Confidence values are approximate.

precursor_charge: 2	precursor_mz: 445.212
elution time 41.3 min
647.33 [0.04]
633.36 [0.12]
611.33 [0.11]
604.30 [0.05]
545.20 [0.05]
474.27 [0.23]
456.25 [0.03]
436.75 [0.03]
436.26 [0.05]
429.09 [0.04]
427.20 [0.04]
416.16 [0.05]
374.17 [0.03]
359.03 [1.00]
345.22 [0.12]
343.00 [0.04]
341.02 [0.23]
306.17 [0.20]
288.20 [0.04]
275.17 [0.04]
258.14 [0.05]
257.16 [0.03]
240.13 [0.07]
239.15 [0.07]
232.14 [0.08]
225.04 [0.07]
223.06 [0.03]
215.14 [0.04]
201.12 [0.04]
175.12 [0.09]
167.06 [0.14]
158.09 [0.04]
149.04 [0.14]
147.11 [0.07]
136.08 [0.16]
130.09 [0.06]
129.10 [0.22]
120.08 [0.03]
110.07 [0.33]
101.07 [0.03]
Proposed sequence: HYDEGIR (prob. 0.95)
Explained intensity: 26% | Bonds covered: 4 of 6 | Protein: Solute carrier family 45 member 3 (Slc45a3, Q8K0H7) | Measured neutral mass: 888.409 Da | Order not fixed by the main ion series: H1-D3
What each peak is:
647.33 [0.04] [n/a]
633.36 [0.12] [n/a]
611.33 [0.11] [n/a]
604.30 [0.05] [n/a]
545.20 [0.05] [b4]
474.27 [0.23] [y4]
456.25 [0.03] [y4-H2O]
436.75 [0.03] [n/a]
436.26 [0.05] [n/a]
429.09 [0.04] [n/a]
427.20 [0.04] [n/a]
416.16 [0.05] [b3]
374.17 [0.03] [n/a]
359.03 [1.00] [n/a]
345.22 [0.12] [y3]
343.00 [0.04] [n/a]
341.02 [0.23] [n/a]
306.17 [0.20] [n/a]
288.20 [0.04] [y2]
275.17 [0.04] [n/a]
258.14 [0.05] [n/a]
257.16 [0.03] [n/a]
240.13 [0.07] [n/a]
239.15 [0.07] [n/a]
232.14 [0.08] [n/a]
225.04 [0.07] [n/a]
223.06 [0.03] [n/a]
215.14 [0.04] [n/a]
201.12 [0.04] [n/a]
175.12 [0.09] [y1]
167.06 [0.14] [n/a]
158.09 [0.04] [y1-NH3]
149.04 [0.14] [n/a]
147.11 [0.07] [n/a]
136.08 [0.16] [immonium Y]
130.09 [0.06] [n/a]
129.10 [0.22] [n/a]
120.08 [0.03] [n/a]
110.07 [0.33] [immonium H]
101.07 [0.03] [n/a]

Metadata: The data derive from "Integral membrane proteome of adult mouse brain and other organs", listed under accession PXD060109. Sample: Mus musculus. Sample details: genotype: wild type; material: kidney; extract: integral membrane fraction (carbonate-extracted); time: adult. Peptides were produced with trypsin as the protease.